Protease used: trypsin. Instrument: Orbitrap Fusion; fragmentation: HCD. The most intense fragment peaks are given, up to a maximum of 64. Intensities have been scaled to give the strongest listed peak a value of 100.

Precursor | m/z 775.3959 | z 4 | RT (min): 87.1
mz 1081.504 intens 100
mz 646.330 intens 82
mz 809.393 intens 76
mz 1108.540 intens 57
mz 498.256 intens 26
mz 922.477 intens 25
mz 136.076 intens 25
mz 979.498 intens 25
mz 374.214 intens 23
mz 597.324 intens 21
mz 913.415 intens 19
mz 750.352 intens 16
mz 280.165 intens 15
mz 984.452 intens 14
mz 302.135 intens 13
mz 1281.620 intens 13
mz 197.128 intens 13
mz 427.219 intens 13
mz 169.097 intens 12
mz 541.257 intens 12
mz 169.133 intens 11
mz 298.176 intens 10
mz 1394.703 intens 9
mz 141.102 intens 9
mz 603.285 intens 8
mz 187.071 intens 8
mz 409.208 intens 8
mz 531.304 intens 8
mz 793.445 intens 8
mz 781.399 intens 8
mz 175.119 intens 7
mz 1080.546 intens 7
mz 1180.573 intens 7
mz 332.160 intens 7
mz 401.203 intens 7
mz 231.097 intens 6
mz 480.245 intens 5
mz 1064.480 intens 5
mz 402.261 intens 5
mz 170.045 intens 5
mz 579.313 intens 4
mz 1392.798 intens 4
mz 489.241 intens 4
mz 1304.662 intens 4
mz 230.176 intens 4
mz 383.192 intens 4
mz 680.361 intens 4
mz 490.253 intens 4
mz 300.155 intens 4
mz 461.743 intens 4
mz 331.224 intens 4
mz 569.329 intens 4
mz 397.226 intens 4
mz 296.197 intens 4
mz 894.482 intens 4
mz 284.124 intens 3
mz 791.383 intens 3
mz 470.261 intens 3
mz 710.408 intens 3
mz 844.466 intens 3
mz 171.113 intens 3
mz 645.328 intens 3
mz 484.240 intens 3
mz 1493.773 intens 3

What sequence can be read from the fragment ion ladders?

The 4+ precursor ion, m/z 775.3959, has neutral mass 3097.554 Da.

y series, C-terminal residue first, counted from water plus a proton (19.018):
y1 175.119: +156.101 = R
y3 374.214: +199.095 = possibly A + Q (order not shown)
y4 489.241: +115.027 = D
y5 603.285: +114.044 = N
y6 750.352: +147.067 = F
y7 913.415: +163.063 = Y
y8 984.452: +71.037 = A
y9 1081.504: +97.052 = P
y10 1180.573: +99.069 = V
y11 1281.620: +101.047 = T
y12 1394.703: +113.083 = L/I
y13 1493.773: +99.070 = V
Gap from the last y ion to MH+: 1604.79 = an unread stretch

b series (read from the N-terminus; start 1.007, a proton):
b ion 531.304: +530.297 = an unread stretch
b ion 646.330: +115.026 = D
b ion 809.393: +163.063 = Y
b ion 922.477: +113.084 = L/I
b ion 979.498: +57.021 = G
b ion 1108.540: +129.042 = E
b ion 1304.662: +196.122 = possibly P + V (order not shown)

The complement of y 1493.773 lies 301.13 from b 1304.662: an unread stretch

So far the sequence reads <gap 530.297>DYLGE<gap 196.122><gap 301.13>VLTVPAYFND<gap 199.095>R, with masses in place of the unread parts. L = Leu or Ile.

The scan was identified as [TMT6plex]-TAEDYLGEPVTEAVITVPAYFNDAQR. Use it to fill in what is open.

Gap 530.297 -> [TMT6plex]-TAE (530.290)
Gap 196.122 -> PV (196.121)
Gap 301.13 -> TEA (301.127)
Gap 199.095 -> AQ (199.096)
Total: 3097.545 Da calculated, 3097.554 Da from the precursor.

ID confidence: very high, 99%
Marked peaks:
136.076 imm Y
141.102 int(PA-CO)
169.097 int(PA)
169.133 int(PV-CO)
171.113 int(LG)
175.119 y1
187.071 int(GE)
197.128 int(PV)
231.097 int(TE)
280.165 int(PVT-H2O)
284.124 int(GEP)
298.176 int(PVT)
300.155 int(LGE)
302.135 int(TEA)
332.160 int(PAY)
374.214 y3
383.192 int(GEPV)
401.203 int(VTEA)
427.219 int(EPVT)
489.241 y4
498.256 int(PVTEA)
531.304 b3
541.257 y9^2
597.324 int(PVTEAV)
603.285 y5
646.330 b4
750.352 y6
791.383 b5-H2O
809.393 b5
894.482 a6
913.415 y7
922.477 b6
979.498 b7
984.452 y8
1064.480 y9-NH3
1080.546 a8
1081.504 y9
1108.540 b8
1180.573 y10
1281.620 y11
1304.662 b10
1394.703 y12
1493.773 y13